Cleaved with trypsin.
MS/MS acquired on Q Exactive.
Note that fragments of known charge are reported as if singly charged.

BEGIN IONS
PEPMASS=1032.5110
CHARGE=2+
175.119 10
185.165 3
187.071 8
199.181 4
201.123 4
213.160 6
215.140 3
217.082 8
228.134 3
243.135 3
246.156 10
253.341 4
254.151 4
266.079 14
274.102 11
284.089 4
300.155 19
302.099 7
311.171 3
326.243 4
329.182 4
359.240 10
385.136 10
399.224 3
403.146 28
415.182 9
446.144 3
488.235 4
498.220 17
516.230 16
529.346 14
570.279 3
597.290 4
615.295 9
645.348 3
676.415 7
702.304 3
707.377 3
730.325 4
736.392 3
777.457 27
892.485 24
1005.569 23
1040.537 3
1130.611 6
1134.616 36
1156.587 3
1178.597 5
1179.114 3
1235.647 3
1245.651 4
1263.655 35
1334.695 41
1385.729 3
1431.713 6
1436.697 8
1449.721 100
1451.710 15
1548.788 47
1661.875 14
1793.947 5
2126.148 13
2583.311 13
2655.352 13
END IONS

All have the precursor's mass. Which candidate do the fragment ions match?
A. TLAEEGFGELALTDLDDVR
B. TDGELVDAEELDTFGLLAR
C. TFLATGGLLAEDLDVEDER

B fits best. Matched b and y ions: 3 for A, 20 for B and 1 for C.

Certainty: 99%
Fragment annotation: 1449.721 y13, 1548.788 y14, 1334.695 y12, 1134.616 y10, 1263.655 y11, 403.146 b4, 777.457 y7, 892.485 y8, 1005.569 y9, 300.155 int. GEL, 498.220 b5-H2O, 516.230 b5, 1661.875 y15, 529.346 y5, 274.102 b3, 175.119 y1, 359.240 y3, 385.136 b4-H2O, 246.156 y2, 415.182 int. DGEL, 615.295 b6, 187.071 int. GE, 217.082 b2, 676.415 y6, 302.099 int. DGE, 213.160 int. LV, 1431.713 y13-H2O, 597.290 b6-H2O, 488.235 a5, 1245.651 y11-H2O, 730.325 b7, 284.089 int. DGE-H2O, 185.165 int. LV-CO, 399.224 int. GELV, 215.140 int. EL-CO, 243.135 int. EL